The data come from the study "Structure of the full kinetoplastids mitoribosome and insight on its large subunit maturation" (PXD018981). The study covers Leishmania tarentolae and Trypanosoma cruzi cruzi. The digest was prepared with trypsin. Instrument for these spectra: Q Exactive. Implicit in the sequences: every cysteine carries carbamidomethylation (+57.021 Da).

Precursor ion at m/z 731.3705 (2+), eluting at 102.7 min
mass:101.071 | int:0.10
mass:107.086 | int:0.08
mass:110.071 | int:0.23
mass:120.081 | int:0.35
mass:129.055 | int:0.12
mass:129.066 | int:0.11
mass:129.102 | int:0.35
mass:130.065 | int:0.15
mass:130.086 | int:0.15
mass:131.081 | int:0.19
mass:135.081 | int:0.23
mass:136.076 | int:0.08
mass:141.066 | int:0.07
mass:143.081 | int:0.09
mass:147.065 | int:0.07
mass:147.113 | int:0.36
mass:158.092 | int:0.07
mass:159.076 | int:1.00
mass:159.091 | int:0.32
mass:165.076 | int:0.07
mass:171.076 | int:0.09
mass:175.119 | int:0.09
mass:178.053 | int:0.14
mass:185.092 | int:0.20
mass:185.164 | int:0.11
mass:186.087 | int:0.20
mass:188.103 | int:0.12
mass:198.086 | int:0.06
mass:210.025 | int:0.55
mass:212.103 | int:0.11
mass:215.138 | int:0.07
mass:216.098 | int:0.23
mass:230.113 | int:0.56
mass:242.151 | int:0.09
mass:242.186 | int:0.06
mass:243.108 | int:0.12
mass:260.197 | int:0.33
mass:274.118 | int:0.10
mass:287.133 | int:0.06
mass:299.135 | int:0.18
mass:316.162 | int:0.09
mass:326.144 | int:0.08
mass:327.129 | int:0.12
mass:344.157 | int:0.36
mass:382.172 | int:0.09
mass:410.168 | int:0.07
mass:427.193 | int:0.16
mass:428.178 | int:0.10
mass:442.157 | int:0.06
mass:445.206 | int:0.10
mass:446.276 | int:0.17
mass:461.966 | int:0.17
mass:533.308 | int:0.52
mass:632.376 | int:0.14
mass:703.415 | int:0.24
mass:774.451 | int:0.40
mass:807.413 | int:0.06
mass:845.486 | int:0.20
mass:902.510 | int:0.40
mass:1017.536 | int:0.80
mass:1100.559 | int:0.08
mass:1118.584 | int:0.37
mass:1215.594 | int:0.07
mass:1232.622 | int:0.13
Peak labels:
159.076 → b(2)
1017.536 → y(10)
230.113 → b(3)
533.308 → y(4)
902.510 → y(9)
774.451 → y(7)
1118.584 → y(11)
147.113 → y(1)
344.157 → b(4)
129.102 → y(1)-H2O
260.197 → y(2)
159.091 → Imm-W
703.415 → y(6)
216.098 → int. NT
186.087 → int. AN
845.486 → y(8)
131.081 → a(2)
446.276 → y(3)
427.193 → b(5)-H2O
130.086 → y(1)-NH3
632.376 → y(5)
1232.622 → y(12)
327.129 → b(4)-NH3
188.103 → int. NT-CO
243.108 → int. GAN
129.066 → int. GA
212.103 → b(3)-H2O
274.118 → int. SW
445.206 → b(5)
428.178 → b(5)-NH3
101.071 → int. GA-CO
316.162 → a(4)
242.151 → int. AAV
143.081 → int. AA
326.144 → b(4)-H2O
141.066 → b(2)-H2O
1215.594 → y(12)-NH3
158.092 → int. AN-CO
242.186 → y(2)-H2O
198.086 → int. NT-H2O
287.133 → int. ANT
Likeliest peptide: TGANTN(+0.98)GAAAVSWLK (prob. 0.99)
Elemental formula: C63H100N18O22 | Theoretical neutral mass: 1460.7260 Da | Error: +0.3 ppm | Backbone bonds with an ion: 13 of 14 | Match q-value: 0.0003 | Protein match: Uncharacterized protein (LtaPh_1507700, A0A640KDV4) | Organism: Leishmania tarentolae | Stretches of unproven order: T1-G2